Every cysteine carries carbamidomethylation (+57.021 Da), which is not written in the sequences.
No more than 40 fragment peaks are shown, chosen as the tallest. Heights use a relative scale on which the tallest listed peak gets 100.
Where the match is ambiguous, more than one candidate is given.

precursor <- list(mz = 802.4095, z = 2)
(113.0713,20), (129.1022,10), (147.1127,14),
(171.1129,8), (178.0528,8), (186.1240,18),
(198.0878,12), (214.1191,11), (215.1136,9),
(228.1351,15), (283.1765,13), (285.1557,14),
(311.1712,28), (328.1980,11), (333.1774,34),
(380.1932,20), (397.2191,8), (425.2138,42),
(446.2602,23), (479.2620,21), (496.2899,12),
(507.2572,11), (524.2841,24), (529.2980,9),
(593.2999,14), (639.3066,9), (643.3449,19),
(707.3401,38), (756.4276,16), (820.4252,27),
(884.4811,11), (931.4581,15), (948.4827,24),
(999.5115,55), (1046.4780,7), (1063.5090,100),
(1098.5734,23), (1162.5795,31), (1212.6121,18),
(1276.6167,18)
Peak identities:
- 147.1127: y1 +K
- 333.1774: y3 +GE
- 446.2602: y4 +L
- 593.2999: y5 +M(+15.99)
- 707.3401: y6 +N
- 820.4252: y7 +L
- 948.4827: y8 +Q
- 1063.5090: y9 +D
- 1162.5795: y10 +V
- 1276.6167: y11 +N
- 215.1136: b2 +R(+0.98)G
- 328.1980: b3 +L
- 129.1022: y1-H2O
- 529.2980: y5-CH4SO
- 643.3449: y6-CH4SO
- 756.4276: y7-CH4SO
- 884.4811: y8-CH4SO
- 931.4581: y8-NH3
- 999.5115: y9-CH4SO
- 1046.4780: y9-NH3
- 1098.5734: y10-CH4SO
- 198.0878: b2-NH3
- 311.1712: b3-NH3
- 425.2138: b4-NH3
- 524.2841: b5-NH3
- 639.3066: b6-NH3
- 171.1129: int GL
- 186.1240: int NV-CO
- 214.1191: int NV
- 228.1351: int LN
- 285.1557: int GLN
Possible peptides:
1. R(+0.98)GLNVDQLNM(+15.99)LGEK, 90%
Modified residues: citrullination on R1 and oxidation on M10
Error: +0.6 ppm
Intensity explained: 84%
Backbone bonds with an ion: 11 of 13
Protein's organism: Homo sapiens
Neutral mass: 1602.804 Da
Residues the ladder does not order: R1-G2, G12-E13

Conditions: Peptides were produced with trypsin as the protease. Measured on Q Exactive (HCD).